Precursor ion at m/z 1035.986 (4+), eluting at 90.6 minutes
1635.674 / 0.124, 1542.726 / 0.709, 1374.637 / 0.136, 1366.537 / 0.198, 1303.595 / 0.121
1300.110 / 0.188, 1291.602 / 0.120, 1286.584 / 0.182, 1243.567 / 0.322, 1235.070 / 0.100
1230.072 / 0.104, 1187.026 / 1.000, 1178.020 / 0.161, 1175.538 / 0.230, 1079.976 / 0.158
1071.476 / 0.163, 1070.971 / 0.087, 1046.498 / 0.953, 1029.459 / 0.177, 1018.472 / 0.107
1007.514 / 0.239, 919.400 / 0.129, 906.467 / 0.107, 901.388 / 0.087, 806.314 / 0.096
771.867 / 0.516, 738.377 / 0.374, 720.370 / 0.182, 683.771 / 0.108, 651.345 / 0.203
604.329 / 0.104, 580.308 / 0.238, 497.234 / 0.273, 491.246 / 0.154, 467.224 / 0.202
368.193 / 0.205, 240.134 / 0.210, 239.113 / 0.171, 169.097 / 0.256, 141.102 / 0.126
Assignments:
491.25 → y4
604.33 → y5 +L
1046.50 → y9
1175.54 → y10 +E
1303.60 → y11 +Q
1374.64 → y12 +A
1542.73 → y14 +PA
771.87 → y14^2
1286.58 → y23^2
239.11 → b2 +HT
467.22 → b4 +EV
580.31 → b5 +I
651.35 → b6 +A
738.38 → b7 +S
906.47 → b9 +PA
1007.51 → b10 +T
1029.46 → b19^2
1079.98 → b20^2 +T
1187.03 → b22^2 +VD
1243.57 → b23^2 +I
1300.11 → b24^2 +L
720.37 → b7-H2O
1070.97 → b20-H2O^2
1178.02 → b22-H2O^2
1291.60 → b24-NH3^2
141.10 → internal PA-CO
169.10 → internal PA
240.13 → internal PAA
368.19 → internal PAAQ
497.23 → internal PAAQE
1071.48 → b20-H2O^2 13C
Matches:
- HTEVIASPATPAEQHDEEDTVDILPAAQEPTEDLTQDK (0.99)
Molecular formula: C175H274N46O70; Share of listed intensity explained: 89%; Bond coverage: 19 of 37; Source protein: Uncharacterized protein (MARPO_0081s0068, A0A2R6WKH0); Residues: 2315-2352; Neutral mass: 4139.915 Da; Order not shown by the fragments: H1-T2, E3-V4, P8-A9, P11-H15, D16-D19, V21-D22, P25-A26, P30-D33, T35-K38

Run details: Biological source: Marchantia polymorpha. Protease used: trypsin. Instrument used: Orbitrap Exploris 480. Fragmentation used: HCD.